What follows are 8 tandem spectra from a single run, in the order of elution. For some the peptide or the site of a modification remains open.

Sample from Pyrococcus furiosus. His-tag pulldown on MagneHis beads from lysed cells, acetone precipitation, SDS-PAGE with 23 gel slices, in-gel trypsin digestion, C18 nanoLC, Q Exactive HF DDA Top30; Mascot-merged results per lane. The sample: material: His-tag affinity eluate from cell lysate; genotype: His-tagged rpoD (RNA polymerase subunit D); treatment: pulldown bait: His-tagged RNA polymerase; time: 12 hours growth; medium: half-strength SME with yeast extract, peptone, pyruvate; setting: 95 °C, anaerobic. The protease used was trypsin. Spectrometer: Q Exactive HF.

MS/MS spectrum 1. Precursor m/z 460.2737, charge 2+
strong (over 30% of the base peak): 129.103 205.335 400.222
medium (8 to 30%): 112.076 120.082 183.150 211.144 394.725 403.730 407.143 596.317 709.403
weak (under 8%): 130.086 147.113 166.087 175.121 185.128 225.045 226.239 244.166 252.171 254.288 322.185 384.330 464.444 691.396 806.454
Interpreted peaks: no assignments
Interpretation: unassigned

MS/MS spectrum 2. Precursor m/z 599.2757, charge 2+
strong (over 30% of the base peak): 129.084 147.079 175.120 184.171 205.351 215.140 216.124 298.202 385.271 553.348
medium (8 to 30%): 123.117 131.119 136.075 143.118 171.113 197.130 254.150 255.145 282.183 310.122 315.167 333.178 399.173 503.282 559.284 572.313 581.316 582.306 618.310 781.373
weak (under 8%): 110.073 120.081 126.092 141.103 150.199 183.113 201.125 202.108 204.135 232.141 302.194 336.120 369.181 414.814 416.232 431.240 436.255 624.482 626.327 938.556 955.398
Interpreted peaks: no assignments
Interpretation: none found

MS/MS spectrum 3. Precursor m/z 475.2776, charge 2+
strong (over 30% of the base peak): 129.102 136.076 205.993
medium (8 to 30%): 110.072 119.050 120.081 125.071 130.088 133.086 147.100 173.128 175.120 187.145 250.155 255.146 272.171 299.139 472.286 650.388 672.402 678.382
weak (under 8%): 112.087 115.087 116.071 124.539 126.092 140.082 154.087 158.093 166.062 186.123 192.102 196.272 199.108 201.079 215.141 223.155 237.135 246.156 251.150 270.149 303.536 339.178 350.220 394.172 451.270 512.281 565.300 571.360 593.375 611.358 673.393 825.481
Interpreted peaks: no assignments
Interpretation: unidentified

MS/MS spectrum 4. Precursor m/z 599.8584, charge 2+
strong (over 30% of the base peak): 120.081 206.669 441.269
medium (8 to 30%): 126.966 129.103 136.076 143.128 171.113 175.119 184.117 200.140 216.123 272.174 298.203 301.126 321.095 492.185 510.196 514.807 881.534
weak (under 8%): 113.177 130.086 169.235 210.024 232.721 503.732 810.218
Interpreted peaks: no assignments
Interpretation: no confident match

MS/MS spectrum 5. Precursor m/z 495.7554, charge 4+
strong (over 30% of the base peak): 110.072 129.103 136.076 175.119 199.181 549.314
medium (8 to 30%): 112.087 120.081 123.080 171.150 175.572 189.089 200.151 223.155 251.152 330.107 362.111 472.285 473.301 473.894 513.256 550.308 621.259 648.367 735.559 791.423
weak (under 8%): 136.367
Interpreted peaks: no assignments
Interpretation: no peptide assigned

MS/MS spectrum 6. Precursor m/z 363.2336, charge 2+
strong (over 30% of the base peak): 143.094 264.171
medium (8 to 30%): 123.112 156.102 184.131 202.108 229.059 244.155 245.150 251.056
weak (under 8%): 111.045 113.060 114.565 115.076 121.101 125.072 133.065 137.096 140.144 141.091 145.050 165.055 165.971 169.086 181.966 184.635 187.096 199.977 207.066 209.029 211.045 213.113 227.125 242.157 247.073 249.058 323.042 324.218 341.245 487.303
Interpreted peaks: no assignments
Interpretation: no confident match

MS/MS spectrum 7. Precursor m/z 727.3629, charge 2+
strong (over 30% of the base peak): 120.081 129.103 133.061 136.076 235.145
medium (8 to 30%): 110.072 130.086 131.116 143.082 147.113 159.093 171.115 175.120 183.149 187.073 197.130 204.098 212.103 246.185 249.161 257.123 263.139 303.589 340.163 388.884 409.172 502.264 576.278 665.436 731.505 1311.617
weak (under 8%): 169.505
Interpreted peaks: no assignments
Interpretation: unknown

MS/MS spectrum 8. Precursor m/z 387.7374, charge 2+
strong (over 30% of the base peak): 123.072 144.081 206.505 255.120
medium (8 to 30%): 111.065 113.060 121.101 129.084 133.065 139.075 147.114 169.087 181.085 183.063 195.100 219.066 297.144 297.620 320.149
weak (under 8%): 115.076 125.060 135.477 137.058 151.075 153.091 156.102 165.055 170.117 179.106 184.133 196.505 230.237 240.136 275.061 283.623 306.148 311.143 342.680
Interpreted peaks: no assignments
Interpretation: no confident match